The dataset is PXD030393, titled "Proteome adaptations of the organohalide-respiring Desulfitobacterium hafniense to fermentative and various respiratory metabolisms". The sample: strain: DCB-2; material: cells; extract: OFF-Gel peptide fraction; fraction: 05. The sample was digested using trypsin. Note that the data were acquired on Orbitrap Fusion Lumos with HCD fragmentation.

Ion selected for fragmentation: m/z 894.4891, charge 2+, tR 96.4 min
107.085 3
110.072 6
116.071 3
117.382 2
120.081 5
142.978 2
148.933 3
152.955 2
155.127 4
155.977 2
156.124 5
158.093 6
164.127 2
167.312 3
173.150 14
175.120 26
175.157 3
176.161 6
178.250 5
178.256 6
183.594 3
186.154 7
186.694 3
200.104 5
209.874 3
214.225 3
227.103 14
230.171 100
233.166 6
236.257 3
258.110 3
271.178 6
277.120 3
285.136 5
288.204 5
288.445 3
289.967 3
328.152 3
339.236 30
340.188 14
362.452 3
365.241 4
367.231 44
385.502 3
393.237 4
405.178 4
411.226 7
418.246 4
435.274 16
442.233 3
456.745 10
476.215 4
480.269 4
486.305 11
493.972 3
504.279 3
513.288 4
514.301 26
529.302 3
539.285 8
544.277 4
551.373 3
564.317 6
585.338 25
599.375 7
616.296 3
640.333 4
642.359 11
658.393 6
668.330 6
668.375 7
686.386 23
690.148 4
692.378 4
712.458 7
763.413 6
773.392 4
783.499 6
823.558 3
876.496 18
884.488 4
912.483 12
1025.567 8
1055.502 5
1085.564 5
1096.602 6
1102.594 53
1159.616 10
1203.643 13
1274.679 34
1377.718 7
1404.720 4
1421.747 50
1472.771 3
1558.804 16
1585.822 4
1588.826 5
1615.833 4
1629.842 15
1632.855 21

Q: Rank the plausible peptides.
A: [TMT6plex]-HFATPELAQEFLR
Probability: 99%

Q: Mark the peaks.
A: 175.120 (y(1)), 288.204 (y(2)), 435.274 (y(3)), 564.317 (y(4)), 692.378 (y(5)), 763.413 (y(6)), 876.496 (y(7)), 1102.594 (y(9)), 1203.643 (y(10)), 1274.679 (y(11)), 1421.747 (y(12)), 367.231 (b(1)), 514.301 (b(2)), 585.338 (b(3)), 686.386 (b(4)), 912.483 (b(6)), 456.745 (b(6) 2+), 1025.567 (b(7)), 513.288 (b(7) 2+), 1096.602 (b(8)), 158.093 (y(1)-NH3), 271.178 (y(2)-NH3), 418.246 (y(3)-NH3), 1085.564 (y(9)-NH3), 1404.720 (y(12)-NH3), 668.375 (b(4)-H2O), 504.279 (b(7)-H2O 2+), 339.236 (a(1)), 486.305 (a(2)), 658.393 (a(4)), 884.488 (a(6)), 200.104 (int(AQ)), 227.103 (int(PE)), 258.110 (int(QE)), 277.120 (int(EF)), 328.152 (int(TPE)), 340.188 (int(PEL)), 405.178 (int(QEF)), 411.226 (int(PELA)), 442.233 (int(ELAQ)), 476.215 (int(AQEF)), 539.285 (int(PELAQ)), 668.330 (int(PELAQE)), 110.072 (Imm-H), 120.081 (Imm-F), 230.171 (whole tag)

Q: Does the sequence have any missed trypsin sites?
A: Zero missed sites.